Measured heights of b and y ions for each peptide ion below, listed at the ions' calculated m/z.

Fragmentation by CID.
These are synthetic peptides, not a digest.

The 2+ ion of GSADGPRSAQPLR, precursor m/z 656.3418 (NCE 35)
mass=216.098;height=1 b3
mass=288.203;height=1 y2
mass=321.154;height=1 b7^2
mass=331.125;height=1 b4
mass=385.256;height=2 y3
mass=388.146;height=1 b5
mass=462.772;height=1 y8^2
mass=464.218;height=1 b10^2
mass=491.283;height=100 y9^2
mass=512.744;height=1 b11^2
mass=513.314;height=1 y4
mass=548.797;height=1 y10^2
mass=569.286;height=1 b12^2
mass=584.315;height=1 y11^2
mass=584.352;height=1 y5
mass=627.831;height=1 y12^2
mass=641.300;height=1 b7
mass=671.383;height=3 y6
mass=728.332;height=1 b8
mass=799.369;height=1 b9
mass=827.485;height=1 y7
mass=924.537;height=1 y8
mass=927.428;height=4 b10
mass=981.559;height=1 y9
mass=1024.481;height=1 b11
mass=1096.586;height=1 y10
mass=1137.565;height=3 b12
mass=1167.623;height=1 y11

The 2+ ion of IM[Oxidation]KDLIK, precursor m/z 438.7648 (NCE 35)
mass=147.113;height=16 y1
mass=252.628;height=1 b4^2
mass=260.197;height=6 y2
mass=261.127;height=14 b2
mass=308.705;height=3 y5^2
mass=309.170;height=3 b5^2
mass=365.712;height=1 b6^2
mass=373.281;height=34 y3
mass=382.223;height=65 y6^2
mass=389.222;height=10 b3
mass=488.308;height=16 y4
mass=504.249;height=26 b4
mass=616.403;height=100 y5
mass=617.333;height=36 b5
mass=730.417;height=39 b6
mass=763.438;height=22 y6

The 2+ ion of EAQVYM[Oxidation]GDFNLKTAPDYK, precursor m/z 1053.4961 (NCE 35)
mass=310.176;height=27 y2
mass=329.146;height=6 b3
mass=425.203;height=3 y3
mass=428.214;height=6 b4
mass=522.256;height=73 y4
mass=591.277;height=7 b5
mass=593.293;height=29 y5
mass=656.333;height=1 y11^2
mass=684.843;height=1 y12^2
mass=694.341;height=52 y6
mass=706.829;height=1 b12^2
mass=738.313;height=9 b6
mass=757.353;height=1 b13^2
mass=758.361;height=6 y13^2
mass=792.872;height=2 b14^2
mass=795.334;height=6 b7
mass=822.436;height=40 y7
mass=839.893;height=29 y14^2
mass=841.398;height=1 b15^2
mass=889.427;height=29 y15^2
mass=898.912;height=2 b16^2
mass=910.361;height=14 b8
mass=935.520;height=17 y8
mass=953.456;height=14 y16^2
mass=980.443;height=11 b17^2
mass=988.975;height=29 y17^2
mass=1049.563;height=1 y9
mass=1057.430;height=3 b9
mass=1171.472;height=5 b10
mass=1196.631;height=73 y10
mass=1284.557;height=26 b11
mass=1311.658;height=12 y11
mass=1368.679;height=70 y12
mass=1412.651;height=10 b12
mass=1513.699;height=26 b13
mass=1515.715;height=38 y13
mass=1584.736;height=84 b14
mass=1678.778;height=52 y14
mass=1681.789;height=2 b15
mass=1777.847;height=8 y15
mass=1796.816;height=100 b16
mass=1905.905;height=1 y16
mass=1959.879;height=4 b17

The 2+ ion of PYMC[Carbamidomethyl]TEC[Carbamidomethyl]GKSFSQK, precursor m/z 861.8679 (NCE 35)
mass=261.123;height=12 b2
mass=275.171;height=3 y2
mass=362.203;height=13 y3
mass=391.214;height=2 y7^2
mass=392.164;height=12 b3
mass=471.229;height=1 y8^2
mass=509.272;height=11 y4
mass=552.195;height=11 b4
mass=564.220;height=1 b9^2
mass=586.274;height=3 y10^2
mass=596.304;height=44 y5
mass=607.736;height=1 b10^2
mass=653.242;height=7 b5
mass=666.290;height=14 y11^2
mass=681.270;height=2 b11^2
mass=724.399;height=11 y6
mass=731.810;height=100 y12^2
mass=781.420;height=31 y7
mass=782.285;height=27 b6
mass=788.815;height=19 b13^2
mass=813.341;height=38 y13^2
mass=941.451;height=49 y8
mass=942.315;height=28 b7
mass=999.337;height=4 b8
mass=1070.494;height=30 y9
mass=1127.432;height=34 b9
mass=1171.541;height=39 y10
mass=1214.464;height=8 b10
mass=1331.572;height=38 y11
mass=1361.532;height=19 b11
mass=1448.564;height=11 b12
mass=1462.612;height=20 y12
mass=1576.623;height=6 b13
mass=1625.676;height=1 y13

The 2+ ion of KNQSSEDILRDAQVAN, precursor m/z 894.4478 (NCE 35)
mass=303.166;height=1 y3
mass=371.204;height=1 b3
mass=431.225;height=1 y4
mass=451.714;height=1 b8^2
mass=458.236;height=1 b4
mass=500.283;height=1 y9^2
mass=502.262;height=2 y5
mass=508.256;height=1 b9^2
mass=545.268;height=1 b5
mass=557.796;height=1 y10^2
mass=586.307;height=1 b10^2
mass=617.289;height=1 y6
mass=622.318;height=1 y11^2
mass=643.820;height=4 b11^2
mass=665.833;height=1 y12^2
mass=674.310;height=3 b6
mass=679.339;height=6 b12^2
mass=709.350;height=1 y13^2
mass=743.368;height=24 b13^2
mass=773.379;height=9 y14^2
mass=773.390;height=9 y7
mass=789.337;height=17 b7
mass=792.902;height=57 b14^2
mass=828.421;height=84 b15^2
mass=830.400;height=4 y15^2
mass=886.474;height=100 y8
mass=902.421;height=2 b8
mass=999.558;height=17 y9
mass=1015.505;height=6 b9
mass=1114.585;height=5 y10
mass=1171.607;height=5 b10
mass=1243.628;height=2 y11
mass=1286.634;height=14 b11
mass=1330.660;height=3 y12
mass=1357.671;height=9 b12
mass=1417.692;height=4 y13
mass=1485.729;height=2 b13
mass=1545.750;height=2 y14
mass=1584.798;height=1 b14
mass=1655.835;height=1 b15
mass=1659.793;height=2 y15